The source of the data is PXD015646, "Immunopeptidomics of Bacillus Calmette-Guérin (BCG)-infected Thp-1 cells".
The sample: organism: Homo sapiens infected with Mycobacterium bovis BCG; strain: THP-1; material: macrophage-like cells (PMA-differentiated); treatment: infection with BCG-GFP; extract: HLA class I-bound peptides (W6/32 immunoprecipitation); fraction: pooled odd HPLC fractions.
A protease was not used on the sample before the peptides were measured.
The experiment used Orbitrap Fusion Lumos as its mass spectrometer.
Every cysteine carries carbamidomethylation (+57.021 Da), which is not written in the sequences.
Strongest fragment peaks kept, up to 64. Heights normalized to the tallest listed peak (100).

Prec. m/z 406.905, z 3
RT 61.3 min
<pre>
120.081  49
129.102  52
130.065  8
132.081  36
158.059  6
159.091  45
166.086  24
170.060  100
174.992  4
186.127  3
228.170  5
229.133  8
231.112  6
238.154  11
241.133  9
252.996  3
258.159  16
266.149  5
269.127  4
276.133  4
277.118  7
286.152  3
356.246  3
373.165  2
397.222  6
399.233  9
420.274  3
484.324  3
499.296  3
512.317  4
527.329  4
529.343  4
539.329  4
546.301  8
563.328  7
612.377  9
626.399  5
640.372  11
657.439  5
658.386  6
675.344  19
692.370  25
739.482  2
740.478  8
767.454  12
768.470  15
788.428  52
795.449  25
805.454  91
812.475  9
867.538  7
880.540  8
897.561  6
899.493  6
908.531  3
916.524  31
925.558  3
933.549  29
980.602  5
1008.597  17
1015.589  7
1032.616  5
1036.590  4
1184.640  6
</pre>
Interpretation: WVKLERIQF
Certainty: high
Modified residues: none
Elemental formula: C59H91N15O13
Calculated monoisotopic mass: 1217.6921 Da
Share of listed intensity explained: 55%
Bonds covered: 8 of 8
Protein match: Cytoplasmic dynein 1 heavy chain 1 (DYNC1H1, Q14204)
Precursor neutral mass: 1217.693 Da
Residues whose order the peaks leave open: none
What each peak is: 120.081: imm(F), 159.091: imm(W), 166.086: y1, 228.170: internal VK, 258.159: a2, 276.133: y2-18, 277.118: y2-17, 286.152: b2, 397.222: b3-17, 399.233: internal LER, 512.317: internal LERI, 527.329: b4, 546.301: y4-17, 563.328: y4, 675.344: y5-17, 692.370: y5, 788.428: y6-17, 795.449: b6-17, 805.454: y6, 812.475: b6, 897.561: a7, 908.531: b7-17, 916.524: y7-17, 925.558: b7, 933.549: y7, 1015.589: y8-17, 1032.616: y8, 1036.590: b8-17